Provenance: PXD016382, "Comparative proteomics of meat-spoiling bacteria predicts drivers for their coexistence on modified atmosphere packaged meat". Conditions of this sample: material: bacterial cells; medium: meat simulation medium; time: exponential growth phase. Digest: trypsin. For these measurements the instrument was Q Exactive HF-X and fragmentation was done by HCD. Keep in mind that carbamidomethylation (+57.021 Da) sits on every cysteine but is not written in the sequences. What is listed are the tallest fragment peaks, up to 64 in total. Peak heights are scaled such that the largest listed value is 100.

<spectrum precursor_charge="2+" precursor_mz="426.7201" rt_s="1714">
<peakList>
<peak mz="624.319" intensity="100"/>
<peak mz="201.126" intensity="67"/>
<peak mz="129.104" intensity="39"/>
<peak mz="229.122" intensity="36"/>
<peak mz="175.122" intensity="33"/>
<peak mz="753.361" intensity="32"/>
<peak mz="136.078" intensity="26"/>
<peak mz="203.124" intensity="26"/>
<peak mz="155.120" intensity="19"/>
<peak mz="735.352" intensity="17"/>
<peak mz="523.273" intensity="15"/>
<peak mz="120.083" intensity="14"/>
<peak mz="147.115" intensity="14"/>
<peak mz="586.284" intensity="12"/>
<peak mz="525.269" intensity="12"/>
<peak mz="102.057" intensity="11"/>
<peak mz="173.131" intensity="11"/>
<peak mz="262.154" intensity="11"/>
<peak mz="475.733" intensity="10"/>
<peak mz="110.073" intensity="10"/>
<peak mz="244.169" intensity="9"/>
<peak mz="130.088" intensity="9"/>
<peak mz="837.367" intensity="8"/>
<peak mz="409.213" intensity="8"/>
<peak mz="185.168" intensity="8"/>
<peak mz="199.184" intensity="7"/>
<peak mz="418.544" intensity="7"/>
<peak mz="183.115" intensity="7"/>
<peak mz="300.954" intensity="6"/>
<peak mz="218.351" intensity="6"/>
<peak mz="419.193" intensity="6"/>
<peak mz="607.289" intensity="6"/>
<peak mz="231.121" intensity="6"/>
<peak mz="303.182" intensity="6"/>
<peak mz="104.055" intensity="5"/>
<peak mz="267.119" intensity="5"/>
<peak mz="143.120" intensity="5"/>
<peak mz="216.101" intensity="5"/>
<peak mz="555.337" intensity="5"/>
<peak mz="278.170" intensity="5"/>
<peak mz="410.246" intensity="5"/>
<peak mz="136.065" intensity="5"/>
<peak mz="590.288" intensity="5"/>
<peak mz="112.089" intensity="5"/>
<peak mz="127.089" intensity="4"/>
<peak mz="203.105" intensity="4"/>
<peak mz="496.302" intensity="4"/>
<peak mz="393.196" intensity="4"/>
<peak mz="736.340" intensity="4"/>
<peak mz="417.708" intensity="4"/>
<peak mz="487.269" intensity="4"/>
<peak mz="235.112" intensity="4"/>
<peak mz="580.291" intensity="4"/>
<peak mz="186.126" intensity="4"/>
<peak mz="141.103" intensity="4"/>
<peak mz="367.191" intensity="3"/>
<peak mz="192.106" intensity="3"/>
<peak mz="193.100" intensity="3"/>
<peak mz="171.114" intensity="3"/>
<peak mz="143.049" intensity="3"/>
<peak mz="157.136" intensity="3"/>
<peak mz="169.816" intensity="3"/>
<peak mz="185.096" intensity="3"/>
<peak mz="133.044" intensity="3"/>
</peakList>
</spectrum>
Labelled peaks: 624.319 = y5; 201.126 = a2; 229.122 = b2; 175.122 = y1; 753.361 = y6; 735.352 = y6-H2O; 523.273 = y4; 120.083 = imm. F; 102.057 = imm. E; 262.154 = y2; 607.289 = y5-NH3; 216.101 = internal TN; 112.089 = imm. R-NH3; 736.340 = y6-NH3; 235.112 = internal FS
Sequence: VETNFSR
Chance of being right: 0.95
Mods: none; Elemental formula: C36H57N11O13; Calculated mass: 851.4137 Da; Precursor error: +14.0 ppm; Explained intensity: 49%; Measured neutral mass: 851.426 Da